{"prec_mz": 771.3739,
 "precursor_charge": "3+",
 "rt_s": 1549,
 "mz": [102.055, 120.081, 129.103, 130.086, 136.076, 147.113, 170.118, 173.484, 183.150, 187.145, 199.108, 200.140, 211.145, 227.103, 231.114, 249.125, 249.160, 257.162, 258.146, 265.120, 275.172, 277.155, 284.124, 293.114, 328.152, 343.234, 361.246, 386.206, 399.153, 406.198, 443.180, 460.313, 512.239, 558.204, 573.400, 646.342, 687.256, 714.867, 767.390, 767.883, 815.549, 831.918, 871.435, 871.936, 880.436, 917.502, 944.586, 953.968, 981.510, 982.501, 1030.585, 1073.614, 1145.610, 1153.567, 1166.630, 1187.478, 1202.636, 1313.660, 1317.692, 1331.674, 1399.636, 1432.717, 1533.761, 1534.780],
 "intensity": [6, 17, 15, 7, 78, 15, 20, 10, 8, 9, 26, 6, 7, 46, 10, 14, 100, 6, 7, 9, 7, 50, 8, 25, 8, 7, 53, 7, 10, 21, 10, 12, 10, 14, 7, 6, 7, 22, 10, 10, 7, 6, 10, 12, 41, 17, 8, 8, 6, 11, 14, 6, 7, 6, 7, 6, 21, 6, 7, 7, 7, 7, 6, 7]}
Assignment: IYEFPETDDEEENKLVK(hib)K
Probability: 90%
Calculated monoisotopic mass: 2311.1107 Da | Error: -4.7 ppm | Backbone bonds with an ion: 14 of 17 | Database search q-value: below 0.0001 | Organism: Mus musculus | Precursor neutral mass: 2311.100 Da | Order taken from the database: I1-Y2, D9-E10, N13-K14
Fragment annotation:
249.160 → a(2)+
136.076 → Y immonium
361.246 → y(2)+
277.155 → b(2)+
227.103 → int PE
880.436 → y(14)++
199.108 → int PE-CO
293.114 → int YE
406.198 → b(3)+
120.081 → F immonium
129.103 → y(1)-H2O+
147.113 → y(1)+
558.204 → int PETDD
460.313 → y(3)+
871.936 → y(14)-NH3++
443.180 → int PETD
871.435 → y(14)-H2O++
767.390 → y(12)++
265.120 → int YE-CO
944.586 → y(7)+
328.152 → int PET
953.968 → y(15)++
573.400 → y(4)+
1432.717 → y(11)+
343.234 → y(2)-H2O+
1317.692 → y(10)+
815.549 → y(6)+
130.086 → y(1)-NH3+
1073.614 → y(8)+
1533.761 → y(12)+
102.055 → E immonium
831.918 → y(13)++

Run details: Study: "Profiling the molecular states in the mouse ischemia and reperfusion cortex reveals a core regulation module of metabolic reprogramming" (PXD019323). The sample derives from Mus musculus. Protein digestion was performed with trypsin. Instrument: Q Exactive Plus (fragmentation by HCD).